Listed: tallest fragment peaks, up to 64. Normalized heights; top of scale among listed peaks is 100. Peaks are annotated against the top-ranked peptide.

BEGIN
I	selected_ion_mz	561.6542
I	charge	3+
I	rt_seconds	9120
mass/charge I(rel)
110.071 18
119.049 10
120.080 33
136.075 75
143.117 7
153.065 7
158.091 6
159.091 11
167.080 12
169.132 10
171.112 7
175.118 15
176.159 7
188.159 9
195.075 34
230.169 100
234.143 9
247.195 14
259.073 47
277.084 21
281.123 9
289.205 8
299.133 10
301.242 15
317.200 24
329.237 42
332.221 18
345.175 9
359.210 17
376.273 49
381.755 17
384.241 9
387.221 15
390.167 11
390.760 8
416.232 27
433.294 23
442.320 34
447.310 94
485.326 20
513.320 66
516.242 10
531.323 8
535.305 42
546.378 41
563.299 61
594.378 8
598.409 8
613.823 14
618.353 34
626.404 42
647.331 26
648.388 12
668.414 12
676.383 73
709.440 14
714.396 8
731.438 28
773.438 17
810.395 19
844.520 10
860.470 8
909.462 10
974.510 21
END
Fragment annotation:
376.273 → y(1)
447.310 → y(2)
546.378 → y(3)
709.440 → y(4)
359.210 → b(1)
416.232 → b(2)
563.299 → b(3)
676.383 → b(4)
773.438 → b(5)
860.470 → b(6)
974.510 → b(7)
535.305 → a(3)
648.388 → a(4)
281.123 → internal PSN-H2O
299.133 → internal PSN
120.080 → F immonium
136.075 → Y immonium
230.169 → cleaved tag
Match: (+229.16)-EGFIPSNYVAK(+229.16)
Confidence in the match: very high
Modifications: a TMT 6/10/11-plex tag on the N-terminus and a TMT 6/10/11-plex tag on K11 | Backbone bonds with an ion: 10 of 10 | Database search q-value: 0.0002

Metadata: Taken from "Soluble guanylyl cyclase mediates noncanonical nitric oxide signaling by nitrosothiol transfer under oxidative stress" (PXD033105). Organisms in this study: Mus musculus and Rattus norvegicus. The proteins were cleaved with trypsin. Mass spectrometer: Q Exactive HF.